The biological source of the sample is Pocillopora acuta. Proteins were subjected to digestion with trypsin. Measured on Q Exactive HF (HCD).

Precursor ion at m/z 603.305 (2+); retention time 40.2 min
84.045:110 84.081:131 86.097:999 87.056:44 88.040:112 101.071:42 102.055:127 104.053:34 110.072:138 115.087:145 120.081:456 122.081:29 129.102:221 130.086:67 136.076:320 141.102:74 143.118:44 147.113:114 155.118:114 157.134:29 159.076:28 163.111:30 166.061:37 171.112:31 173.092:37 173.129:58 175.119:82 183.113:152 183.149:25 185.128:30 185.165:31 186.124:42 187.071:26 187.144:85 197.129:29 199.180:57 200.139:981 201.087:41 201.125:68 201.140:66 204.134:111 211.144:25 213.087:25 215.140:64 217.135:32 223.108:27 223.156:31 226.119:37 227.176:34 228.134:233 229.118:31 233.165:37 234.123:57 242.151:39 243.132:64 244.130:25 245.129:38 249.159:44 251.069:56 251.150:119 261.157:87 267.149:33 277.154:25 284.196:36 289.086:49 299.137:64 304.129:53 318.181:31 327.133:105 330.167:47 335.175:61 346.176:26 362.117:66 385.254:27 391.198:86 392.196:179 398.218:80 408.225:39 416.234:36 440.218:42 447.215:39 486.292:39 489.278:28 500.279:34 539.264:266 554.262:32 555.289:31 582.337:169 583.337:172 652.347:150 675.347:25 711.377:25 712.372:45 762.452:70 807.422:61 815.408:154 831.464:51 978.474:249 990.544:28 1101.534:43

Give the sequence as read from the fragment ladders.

Taking the precursor at m/z 603.305 with its charge of 2+, we get a neutral mass of 1204.595 Da.

We read the y series from the C-terminus, starting from water plus a proton (19.018):
y1 147.113: +128.095 = K
y2 204.134: +57.021 = G
y3 335.175: +131.041 = M
y4 392.196: +57.021 = G
y5 539.264: +147.068 = F
y6 652.347: +113.083 = L/I
y7 815.408: +163.061 = Y
y8 978.474: +163.066 = Y
Delta (MH+ - last y): 227.13 = a mass that would fit A + R, or L/I + N, or Q + V

b series, read from the N-terminus, starting from a proton (1.007):
b2 228.134: +227.127 = a mass that would fit A + R, or L/I + N, or Q + V
b3 391.198: +163.064 = Y
b4 554.262: +163.064 = Y

Putting the steps together: {227.127}YYLFGMGK. This is not a full sequence. Mass does not tell L from I, so L stands for either.

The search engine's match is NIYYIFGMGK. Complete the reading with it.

- NI: calculated 227.127, observed 227.127
The whole peptide comes to 1204.595 Da, against 1204.595 measured.

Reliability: firm, 99%
Peak annotations:
imm. L/I: 86.10
a2: 200.14
imm. F: 120.08
imm. Y: 136.08
y5: 539.26
y8: 978.47
b2: 228.13
y1-H2O: 129.10
y4: 392.20
y7: 815.41
y6: 652.35
imm. K-NH3: 84.08
y1: 147.11
y2: 204.13
int(YY): 327.13
b3: 391.20
y1-NH3: 130.09
int(YY-CO): 299.14
y3: 335.18
a1: 87.06
int(IY-CO): 249.16
int(IYY): 440.22
y2-H2O: 186.12
imm. M: 104.05
b4: 554.26
int(IFG): 318.18
int(IY): 277.15